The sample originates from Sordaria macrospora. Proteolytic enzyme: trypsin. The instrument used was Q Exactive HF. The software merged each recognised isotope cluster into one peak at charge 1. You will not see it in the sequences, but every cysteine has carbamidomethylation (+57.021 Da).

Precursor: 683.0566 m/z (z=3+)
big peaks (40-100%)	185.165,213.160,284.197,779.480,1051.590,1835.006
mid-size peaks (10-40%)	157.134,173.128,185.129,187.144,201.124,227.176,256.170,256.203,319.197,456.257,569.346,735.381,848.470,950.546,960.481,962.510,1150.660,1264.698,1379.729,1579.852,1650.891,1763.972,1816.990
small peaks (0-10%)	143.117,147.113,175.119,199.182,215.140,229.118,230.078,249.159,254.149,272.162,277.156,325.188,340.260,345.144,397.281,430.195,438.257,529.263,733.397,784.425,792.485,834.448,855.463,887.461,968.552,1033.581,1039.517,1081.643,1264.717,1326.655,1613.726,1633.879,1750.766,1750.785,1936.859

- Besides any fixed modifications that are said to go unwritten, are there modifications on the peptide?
  Nope.

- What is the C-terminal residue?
  Lysine, K.

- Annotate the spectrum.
  147.113,y1 +K
319.197,y3 +TA
456.257,y4 +H
569.346,y5 +L
779.480,y7 +PL
950.546,y9 +GN
1051.590,y10 +T
1150.660,y11 +V
1264.698,y12 +N
1379.729,y13 +D
1579.852,y15 +SL
1650.891,y16 +A
1763.972,y17 +L
1835.006,y18 +A
213.160,b2 +VI
284.197,b3 +A
397.281,b4 +L
201.124,y2-NH3
438.257,y8-H2O²⁺
1033.581,y10-H2O
1633.879,y16-NH3
1816.990,y18-H2O
185.165,a2
256.203,a3
157.134,int IA-CO
185.129,int IA
199.182,int LL-CO
227.176,int LL
229.118,int LD
230.078,int DN
254.149,int LAS-H2O
272.162,int LAS
325.188,int NPL
430.195,int SLDN

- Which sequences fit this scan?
  VIALASLDNVTGNPLLHTAK (confidence 0.99)

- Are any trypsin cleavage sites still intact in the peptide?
  No site was missed.

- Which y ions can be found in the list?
  y1, y3, y4, y5, y7, y9, y10, y11, y12, y13, y15, y16, y17 and y18.

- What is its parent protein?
  Calcium-transporting ATPase (SMACR_04583, A0A8S8ZYZ3), residues 549 to 568.